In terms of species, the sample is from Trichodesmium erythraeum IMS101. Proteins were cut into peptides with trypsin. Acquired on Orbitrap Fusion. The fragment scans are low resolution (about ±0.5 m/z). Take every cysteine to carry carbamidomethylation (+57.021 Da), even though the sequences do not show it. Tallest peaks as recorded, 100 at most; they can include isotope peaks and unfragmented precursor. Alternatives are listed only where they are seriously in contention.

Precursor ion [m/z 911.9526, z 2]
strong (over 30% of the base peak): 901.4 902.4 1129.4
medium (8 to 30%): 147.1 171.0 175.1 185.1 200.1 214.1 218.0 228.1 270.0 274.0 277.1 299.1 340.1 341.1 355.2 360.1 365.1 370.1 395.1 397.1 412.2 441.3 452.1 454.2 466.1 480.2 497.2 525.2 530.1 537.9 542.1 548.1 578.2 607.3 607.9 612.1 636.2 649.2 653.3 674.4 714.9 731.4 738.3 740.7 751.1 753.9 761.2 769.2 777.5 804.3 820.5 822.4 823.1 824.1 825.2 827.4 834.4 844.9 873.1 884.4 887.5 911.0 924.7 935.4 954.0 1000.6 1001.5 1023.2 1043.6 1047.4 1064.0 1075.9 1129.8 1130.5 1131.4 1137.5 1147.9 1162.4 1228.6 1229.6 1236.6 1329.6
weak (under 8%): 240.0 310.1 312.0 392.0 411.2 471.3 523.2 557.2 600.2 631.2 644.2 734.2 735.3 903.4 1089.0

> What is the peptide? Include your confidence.
GCFETVEVPIISNTTR [secure, 99%]

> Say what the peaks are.
- y1, 175.1
- y5, 578.2
- y7, 804.3
- y8, 901.4
- y9, 1000.6
- y10, 1129.4
- y11, 1228.6
- y12, 1329.6
- b2, 218.0
- b3, 365.1
- b7, 823.1
- y3-NH3, 360.1
- y8-NH3, 884.4
- b2-H2O, 200.1
- a4, 466.1
- y8 iso1, 902.4
- y9 iso1, 1001.5
- y11 iso1, 1229.6